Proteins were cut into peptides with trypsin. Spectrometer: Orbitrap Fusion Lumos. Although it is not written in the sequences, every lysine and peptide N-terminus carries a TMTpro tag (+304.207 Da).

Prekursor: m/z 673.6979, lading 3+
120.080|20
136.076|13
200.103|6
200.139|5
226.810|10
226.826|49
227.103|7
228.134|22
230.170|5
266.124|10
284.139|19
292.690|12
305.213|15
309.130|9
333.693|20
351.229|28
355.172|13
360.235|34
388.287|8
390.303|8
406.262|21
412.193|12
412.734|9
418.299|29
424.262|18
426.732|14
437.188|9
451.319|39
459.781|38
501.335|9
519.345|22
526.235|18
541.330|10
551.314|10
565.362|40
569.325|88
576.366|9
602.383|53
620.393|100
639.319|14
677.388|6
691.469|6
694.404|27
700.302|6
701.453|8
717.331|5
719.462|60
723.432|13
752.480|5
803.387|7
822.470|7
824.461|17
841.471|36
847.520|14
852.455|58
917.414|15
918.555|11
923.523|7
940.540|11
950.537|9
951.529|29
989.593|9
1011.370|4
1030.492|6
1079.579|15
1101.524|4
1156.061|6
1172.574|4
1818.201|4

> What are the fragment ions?
355.172 (y3 +HQA), 412.193 (y4 +G), 526.235 (y5 +N), 639.319 (y6 +I), 917.414 (y8 +DY), 1030.492 (y9 +I), 1101.524 (y10 +A), 1172.574 (y11 +A), 418.299 (b1 +I), 519.345 (b2 +T), 620.393 (b3 +T), 719.462 (b4 +V), 847.520 (b5 +Q), 918.555 (b6 +A), 989.593 (b7 +A), 200.103 (y2-18), 501.335 (b2-18), 602.383 (b3-18), 701.453 (b4-18), 390.303 (a1), 691.469 (a4), 309.130 (int. NGH), 437.188 (int. NGHQ), 136.076 (imm Y), 305.213 (whole tag)

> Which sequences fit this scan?
#1 ITTVQAAIDYINGHQA | high
Further peaks fit a co-eluting peptide: TYPWVQVFENK/3 at m/z 673.71, with 451.319 (y1), 565.362 (y2), 569.325 (b2), 694.404 (y3), 841.471 (y4), 852.455 (b4), 940.540 (y5), 951.529 (b5), 1079.579 (b6)